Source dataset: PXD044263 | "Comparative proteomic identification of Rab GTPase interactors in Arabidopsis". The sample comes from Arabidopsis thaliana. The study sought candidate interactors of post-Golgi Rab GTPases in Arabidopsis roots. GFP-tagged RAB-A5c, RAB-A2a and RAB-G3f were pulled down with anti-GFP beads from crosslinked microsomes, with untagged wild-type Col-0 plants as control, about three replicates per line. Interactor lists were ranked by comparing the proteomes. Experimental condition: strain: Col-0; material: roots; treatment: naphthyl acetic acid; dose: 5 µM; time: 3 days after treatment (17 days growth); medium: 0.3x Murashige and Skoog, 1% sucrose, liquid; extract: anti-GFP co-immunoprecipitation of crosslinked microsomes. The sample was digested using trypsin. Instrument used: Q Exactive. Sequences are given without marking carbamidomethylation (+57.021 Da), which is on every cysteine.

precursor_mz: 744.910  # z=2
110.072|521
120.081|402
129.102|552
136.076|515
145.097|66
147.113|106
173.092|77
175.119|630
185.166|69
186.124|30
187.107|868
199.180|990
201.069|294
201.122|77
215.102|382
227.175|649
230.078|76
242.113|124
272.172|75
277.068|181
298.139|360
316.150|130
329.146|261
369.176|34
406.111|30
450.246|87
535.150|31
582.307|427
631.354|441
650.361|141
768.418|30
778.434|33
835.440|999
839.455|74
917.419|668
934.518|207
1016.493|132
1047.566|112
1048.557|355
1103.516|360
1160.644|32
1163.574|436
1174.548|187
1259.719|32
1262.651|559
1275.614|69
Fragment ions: 175.119: y1; 450.246: y3; 650.361: y5; 778.434: y6; 835.440: y7; 934.518: y8; 1048.557: y9; 1163.574: y10; 1262.651: y11; 227.175: b2; 839.455: b8; 199.180: a2; 201.122: SI internal; 230.078: DN internal; 329.146: VDN internal; 120.081: imm(F)
Plausible peptides:
1. IIVDNVGQSIFQR: 0.99
PTMs: none
Intensity explained: 46%
Bond coverage: 9 of 12
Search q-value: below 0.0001
Measured neutral mass: 1487.805 Da
Residues the ladder does not order: S9-I10, F11-Q12
Looks chimeric with: DVTASVGYDYMLR/2 at m/z 745.35, with 215.102: b2; 316.150: b3; 582.307: y4; 917.419: y7; 1016.493: y8; 1103.516: y9